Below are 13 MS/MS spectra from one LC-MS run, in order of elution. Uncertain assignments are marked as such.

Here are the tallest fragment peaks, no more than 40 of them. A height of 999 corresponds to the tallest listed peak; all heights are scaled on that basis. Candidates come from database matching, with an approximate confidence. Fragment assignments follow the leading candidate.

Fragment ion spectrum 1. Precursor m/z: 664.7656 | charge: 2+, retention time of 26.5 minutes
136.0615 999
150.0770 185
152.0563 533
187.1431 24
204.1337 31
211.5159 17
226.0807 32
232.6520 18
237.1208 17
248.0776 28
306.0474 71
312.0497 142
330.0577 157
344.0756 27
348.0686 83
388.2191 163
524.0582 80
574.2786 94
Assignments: 204.1337 y2 +GK, 388.2191 y4 +PS, 574.2786 y6 +GE, 187.1431 a2
Peptide matches: {"LTS(ph)DEEGEPSGK": 0.45, "LT(ph)SDEEGEPSGK": 0.45}
The peaks do not settle the modification site.
Protein match: RNA polymerase-associated protein LEO1 (LEO1, Q8WVC0); Protein positions: 628-639; Measured neutral mass: 1327.517 Da

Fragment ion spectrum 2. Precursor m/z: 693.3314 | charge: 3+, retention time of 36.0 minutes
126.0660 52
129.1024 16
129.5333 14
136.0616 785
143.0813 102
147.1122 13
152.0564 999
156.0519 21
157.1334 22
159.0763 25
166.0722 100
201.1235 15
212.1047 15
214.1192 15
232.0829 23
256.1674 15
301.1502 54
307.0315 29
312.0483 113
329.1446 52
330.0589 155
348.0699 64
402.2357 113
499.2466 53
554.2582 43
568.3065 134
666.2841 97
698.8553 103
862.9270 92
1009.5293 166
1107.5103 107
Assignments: 147.1122 y1 +K, 402.2357 y4 +PGT, 666.2841 y6 +PS(ph), 1107.5103 y10, 554.2582 y10(2+), 143.0813 b2 +AA, 256.1674 b3 +L, 129.1024 y1-18, 568.3065 y6-98, 1009.5293 y10-98, 698.8553 y15-98(2+), 862.9270 y19-98(2+), 214.1192 internal GGV, 301.1502 internal ASAA, 329.1446 internal DGGV
Peptide matches: {"AALDGGVASAASPESKPS(ph)PGTK": 0.90}
Modifications: phosphorylation on S18; Precursor mass error: -0.2 ppm; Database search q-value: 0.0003; Protein match: Beta/gamma crystallin domain-containing protein 1 (CRYBG1, Q9Y4K1); Protein positions: 472-493; Measured neutral mass: 2076.972 Da

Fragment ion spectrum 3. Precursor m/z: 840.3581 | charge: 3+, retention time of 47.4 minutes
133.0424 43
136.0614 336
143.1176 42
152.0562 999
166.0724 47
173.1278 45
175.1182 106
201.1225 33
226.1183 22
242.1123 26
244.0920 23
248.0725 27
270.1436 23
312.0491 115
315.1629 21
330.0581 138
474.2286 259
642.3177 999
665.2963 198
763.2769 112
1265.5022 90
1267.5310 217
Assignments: 175.1182 y1 +R, 474.2286 y4 +PSD, 642.3177 y6 +PA, 1265.5022 y12, 242.1123 b3 +SPG, 226.1183 internal PGA, 133.0424 imm C(cam)
Peptide matches: {"SPGAS(ph)VSSSLTSLC(cam)SSSSDPAPSDR": 0.10, "SPGASVS(ph)SSLTSLC(cam)SSSSDPAPSDR": 0.10, "SPGASVSSS(ph)LTSLC(cam)SSSSDPAPSDR": 0.05, "SPGASVSS(ph)SLTSLC(cam)SSSSDPAPSDR": 0.05, "other": 0.70}
The peaks do not settle the modification site.
Measured neutral mass: 2518.052 Da

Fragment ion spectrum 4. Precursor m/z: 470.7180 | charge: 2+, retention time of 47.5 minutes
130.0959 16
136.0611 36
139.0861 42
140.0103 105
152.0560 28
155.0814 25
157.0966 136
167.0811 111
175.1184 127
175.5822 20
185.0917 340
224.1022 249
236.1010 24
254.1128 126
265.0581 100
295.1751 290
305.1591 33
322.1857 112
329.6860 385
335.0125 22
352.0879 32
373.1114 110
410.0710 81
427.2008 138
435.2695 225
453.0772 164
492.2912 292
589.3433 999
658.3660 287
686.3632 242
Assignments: 175.1184 y1 +R, 322.1857 y2 +F, 435.2695 y3 +L, 492.2912 y4 +G, 589.3433 y5 +P, 295.1751 y5(2+), 427.2008 y7(2+) +PS(ph), 185.0917 b2 +SP, 352.0879 b3 +S(ph), 305.1591 y2-17, 658.3660 y6-98, 329.6860 y6-98(2+), 167.0811 b2-18, 254.1128 b3-98, 157.0966 a2, 155.0814 internal PG, 265.0581 internal PS(ph)
Peptide matches: {"SPS(ph)PGLFR": 0.99}
Modifications: phosphorylation on S3; Precursor mass error: -0.1 ppm; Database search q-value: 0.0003; Protein match: Claspin (CLSPN, Q9HAW4); Protein positions: 808-815; Measured neutral mass: 939.421 Da

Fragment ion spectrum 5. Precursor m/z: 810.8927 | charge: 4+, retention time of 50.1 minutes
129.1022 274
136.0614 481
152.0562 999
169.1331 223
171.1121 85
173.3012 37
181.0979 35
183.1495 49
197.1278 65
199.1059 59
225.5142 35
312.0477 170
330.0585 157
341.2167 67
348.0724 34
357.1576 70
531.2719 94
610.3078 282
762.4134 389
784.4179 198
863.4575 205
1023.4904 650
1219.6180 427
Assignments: 762.4134 y6, 863.4575 y7 +T, 1023.4904 y8 +C(cam), 1219.6180 y10 +PV, 610.3078 y10(2+), 784.4179 b8-98, 169.1331 internal PV-28, 171.1121 internal PT-28, 181.0979 internal PT-18, 197.1278 internal PV, 199.1059 internal PT, 357.1576 internal PVC(cam)
Peptide matches: {"KVSGTLDT(ph)PEKTVDSQGPTPVC(cam)TPTFLER": 0.30, "KVS(ph)GTLDTPEKTVDSQGPTPVC(cam)TPTFLER": 0.15, "KVSGT(ph)LDTPEKTVDSQGPTPVC(cam)TPTFLER": 0.05, "other": 0.50}
The peaks do not settle the modification site.
Measured neutral mass: 3239.542 Da

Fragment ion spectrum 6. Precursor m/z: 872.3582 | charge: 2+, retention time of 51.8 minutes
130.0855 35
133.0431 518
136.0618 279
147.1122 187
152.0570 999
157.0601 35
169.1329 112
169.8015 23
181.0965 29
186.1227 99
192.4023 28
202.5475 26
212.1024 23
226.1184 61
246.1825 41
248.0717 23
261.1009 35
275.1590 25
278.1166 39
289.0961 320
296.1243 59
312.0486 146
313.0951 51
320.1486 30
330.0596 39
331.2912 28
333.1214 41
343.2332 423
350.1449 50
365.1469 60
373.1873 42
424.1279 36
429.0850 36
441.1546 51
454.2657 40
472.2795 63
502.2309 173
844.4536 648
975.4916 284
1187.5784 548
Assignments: 147.1122 y1 +K, 246.1825 y2 +V, 343.2332 y3 +P, 472.2795 y4 +E, 844.4536 y7 +PQF, 975.4916 y8 +M, 1187.5784 y10 +PD, 289.0961 b3 +GAC(cam), 130.0855 y1-17, 454.2657 y4-18, 261.1009 a3, 226.1184 internal PQ, 248.0717 internal C(cam)S, 373.1873 internal PQF, 429.0850 internal C(cam)ST(ph), 502.2309 internal PQFE, 133.0431 imm C(cam)
Peptide matches: {"GAC(cam)ST(ph)PDMPQFEPVK": 0.65, "GAC(cam)S(ph)TPDMPQFEPVK": 0.35}
The peaks do not settle the modification site.
Protein match: Band 4.1-like protein 1 (EPB41L1, Q9H4G0); Protein positions: 682-696; Measured neutral mass: 1742.702 Da

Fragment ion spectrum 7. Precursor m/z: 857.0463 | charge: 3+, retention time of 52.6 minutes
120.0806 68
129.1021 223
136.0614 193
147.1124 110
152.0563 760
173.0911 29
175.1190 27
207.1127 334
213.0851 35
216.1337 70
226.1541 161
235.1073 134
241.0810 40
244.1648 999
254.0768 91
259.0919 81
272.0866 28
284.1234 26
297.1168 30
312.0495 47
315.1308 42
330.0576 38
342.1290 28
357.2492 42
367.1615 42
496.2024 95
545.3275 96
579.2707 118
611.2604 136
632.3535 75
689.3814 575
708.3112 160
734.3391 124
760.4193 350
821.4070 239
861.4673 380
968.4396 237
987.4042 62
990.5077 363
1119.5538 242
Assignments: 147.1124 y1 +K, 244.1648 y2 +P, 357.2492 y3 +I, 545.3275 y5 +TS, 689.3814 y7 +GS, 760.4193 y8 +A, 861.4673 y9 +T, 990.5077 y10 +E, 1119.5538 y11 +E, 235.1073 b2 +SF, 579.2707 b5 +SKE, 821.4070 b7 +EL, 968.4396 b8 +M(ox), 129.1021 y1-18, 226.1541 y2-18, 207.1127 a2, 173.0911 internal TA, 216.1337 internal SK, 241.0810 internal EE-18, 259.0919 internal EE, 120.0806 imm F
Peptide matches: {"SFSKEELM(ox)SS(ph)DLEETAGSTSIPK": 0.65, "SFSKEELM(ox)S(ph)SDLEETAGSTSIPK": 0.35}
The peaks do not settle the modification site.
Protein match: Nucleolar protein 56 (NOP56, O00567); Protein positions: 511-533; Measured neutral mass: 2568.117 Da

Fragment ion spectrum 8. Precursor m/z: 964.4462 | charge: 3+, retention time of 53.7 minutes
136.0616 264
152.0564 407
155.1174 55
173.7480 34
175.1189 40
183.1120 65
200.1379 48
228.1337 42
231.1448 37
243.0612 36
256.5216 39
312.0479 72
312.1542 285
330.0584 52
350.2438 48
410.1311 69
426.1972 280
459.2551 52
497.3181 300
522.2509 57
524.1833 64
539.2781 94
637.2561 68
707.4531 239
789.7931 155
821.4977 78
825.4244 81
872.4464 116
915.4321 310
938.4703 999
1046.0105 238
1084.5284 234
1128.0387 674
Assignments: 175.1189 y1 +R, 497.3181 y4 +PKP, 707.4531 y6 +PL, 821.4977 y7 +N, 825.4244 y15(2+), 938.4703 y17(2+) +PE, 1128.0387 y20(2+) +YSE, 410.1311 b3 +S(ph)LE, 637.2561 b5 +NI, 183.1120 b2-98, 312.1542 b3-98, 426.1972 b4-98, 539.2781 b5-98, 200.1379 internal NI-28, 228.1337 internal NI
Peptide matches: {"S(ph)LENIYSEPEGQEC(cam)GPSINPLPKPR": 0.90}
Modifications: phosphorylation on S1 and carbamidomethylation on C14; Precursor mass error: -1.4 ppm; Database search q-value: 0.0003; Protein match: DENN domain-containing protein 2C (DENND2C, Q68D51); Protein positions: 190-214; Measured neutral mass: 2890.317 Da

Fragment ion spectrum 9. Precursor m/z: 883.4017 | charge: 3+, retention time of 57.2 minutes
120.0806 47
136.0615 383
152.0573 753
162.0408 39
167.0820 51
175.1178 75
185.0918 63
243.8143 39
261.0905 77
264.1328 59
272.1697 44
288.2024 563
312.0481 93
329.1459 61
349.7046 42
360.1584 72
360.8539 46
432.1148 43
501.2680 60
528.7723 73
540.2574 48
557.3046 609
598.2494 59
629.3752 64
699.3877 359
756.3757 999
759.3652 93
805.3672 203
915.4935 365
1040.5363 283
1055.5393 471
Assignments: 175.1178 y1 +R, 272.1697 y2 +P, 557.3046 y5 +PST, 759.3652 y7 +SD, 528.7723 y10(2+) +PSL, 261.0905 b2 +ME, 360.1584 b3 +V
Peptide matches: {"MEVLS(ph)PASPGGLSDGNPSLSDPSTPR": 0.30, "MEVLSPAS(ph)PGGLSDGNPSLSDPSTPR": 0.20, "MEVLSPASPGGLSDGNPS(ph)LSDPSTPR": 0.15, "MEVLSPASPGGLS(ph)DGNPSLSDPSTPR": 0.10, "other": 0.25}
The peaks do not settle the modification site.
Measured neutral mass: 2647.183 Da

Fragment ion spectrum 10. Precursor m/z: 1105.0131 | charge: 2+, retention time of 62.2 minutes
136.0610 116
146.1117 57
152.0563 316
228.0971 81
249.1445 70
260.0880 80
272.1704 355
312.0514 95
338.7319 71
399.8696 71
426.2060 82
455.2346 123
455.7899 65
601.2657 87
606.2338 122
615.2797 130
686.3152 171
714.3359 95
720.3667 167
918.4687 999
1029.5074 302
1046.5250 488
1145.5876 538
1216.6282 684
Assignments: 720.3667 y6, 918.4687 y8 +PT, 1046.5250 y9 +Q, 1145.5876 y10 +V, 1216.6282 y11 +A, 1029.5074 y9-17
Peptide matches: {"VYSSS(ph)EFLAVQPTPTFAER": 0.30, "VYSS(ph)SEFLAVQPTPTFAER": 0.25, "VYS(ph)SSEFLAVQPTPTFAER": 0.20, "VY(ph)SSSEFLAVQPTPTFAER": 0.15}
The peaks do not settle the modification site.
Protein match: Microtubule-associated serine/threonine-protein kinase 3 (MAST3, O60307); Protein positions: 707-725; Measured neutral mass: 2208.012 Da

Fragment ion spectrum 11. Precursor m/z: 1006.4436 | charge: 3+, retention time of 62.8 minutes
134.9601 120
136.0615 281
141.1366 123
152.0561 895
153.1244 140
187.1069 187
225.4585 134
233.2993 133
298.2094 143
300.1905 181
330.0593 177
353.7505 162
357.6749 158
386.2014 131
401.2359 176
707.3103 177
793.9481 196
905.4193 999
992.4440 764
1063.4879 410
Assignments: 707.3103 y6, 905.4193 y8 +PT, 992.4440 y9 +S, 1063.4879 y10 +A, 187.1069 b2 +SV, 300.1905 b3 +I, 401.2359 b4 +T, 386.2014 y3-18
Peptide matches: {"SVITYS(ph)PTTGTC(cam)QMSLFASPTSSEEQK": 0.45, "SVITYSPTTGTC(cam)QMS(ph)LFASPTSSEEQK": 0.25, "SVITYSPT(ph)TGTC(cam)QMSLFASPTSSEEQK": 0.05, "SVITYSPTT(ph)GTC(cam)QMSLFASPTSSEEQK": 0.05, "other": 0.20}
The peaks do not settle the modification site.
Measured neutral mass: 3016.309 Da

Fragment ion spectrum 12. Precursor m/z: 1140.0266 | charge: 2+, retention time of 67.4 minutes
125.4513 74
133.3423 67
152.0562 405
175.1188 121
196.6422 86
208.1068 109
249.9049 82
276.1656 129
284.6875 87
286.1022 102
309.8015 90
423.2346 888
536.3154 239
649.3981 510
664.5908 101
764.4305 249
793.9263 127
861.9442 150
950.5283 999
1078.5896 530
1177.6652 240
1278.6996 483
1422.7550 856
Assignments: 175.1188 y1 +R, 276.1656 y2 +T, 423.2346 y3 +F, 536.3154 y4 +I, 649.3981 y5 +L, 764.4305 y6 +D, 950.5283 y8 +SV, 1078.5896 y9 +Q, 1177.6652 y10 +V, 1278.6996 y11 +T, 1422.7550 y13 +GS, 286.1022 b3-18
Peptide matches: {"DTSSS(ph)PTTGSTVQSVDLIFTR": 0.55, "DTSS(ph)SPTTGSTVQSVDLIFTR": 0.15, "DTS(ph)SSPTTGSTVQSVDLIFTR": 0.10, "DT(ph)SSSPTTGSTVQSVDLIFTR": 0.05, "other": 0.15}
The peaks do not settle the modification site.
Protein match: RWD domain-containing protein 2B (RWDD2B, P57060); Protein positions: 169-189; Measured neutral mass: 2278.039 Da

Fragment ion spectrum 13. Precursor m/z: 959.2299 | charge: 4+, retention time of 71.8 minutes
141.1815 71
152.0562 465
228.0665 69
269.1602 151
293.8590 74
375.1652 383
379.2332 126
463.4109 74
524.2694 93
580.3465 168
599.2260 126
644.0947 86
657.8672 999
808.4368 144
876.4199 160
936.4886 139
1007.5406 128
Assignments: 269.1602 y2 +HL, 580.3465 y5 +PLT, 808.4368 y7 +PM, 936.4886 y9 +GA, 1007.5406 y10 +A, 657.8672 y13(2+) +PPL, 524.2694 b5-17, 375.1652 internal PYN, 379.2332 internal PPLA
Peptide matches: {"LQGELLPTYTHYLPPGS(ph)PTPYNPPLAGAPMPLTHL": 0.20, "LQGELLPTYTHYLPPGSPT(ph)PYNPPLAGAPMPLTHL": 0.10, "LQGELLPTYTHY(ph)LPPGSPTPYNPPLAGAPMPLTHL": 0.05, "LQGELLPTY(ph)THYLPPGSPTPYNPPLAGAPMPLTHL": 0.05, "other": 0.60}
The peaks do not settle the modification site.
Measured neutral mass: 3832.890 Da

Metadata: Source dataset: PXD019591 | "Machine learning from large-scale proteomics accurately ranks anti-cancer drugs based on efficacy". The sample was taken from Homo sapiens. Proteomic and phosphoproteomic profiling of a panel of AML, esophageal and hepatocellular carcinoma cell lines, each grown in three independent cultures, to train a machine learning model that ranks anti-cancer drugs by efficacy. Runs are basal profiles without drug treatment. The digesting enzyme was trypsin. The instrument used was Q Exactive Plus.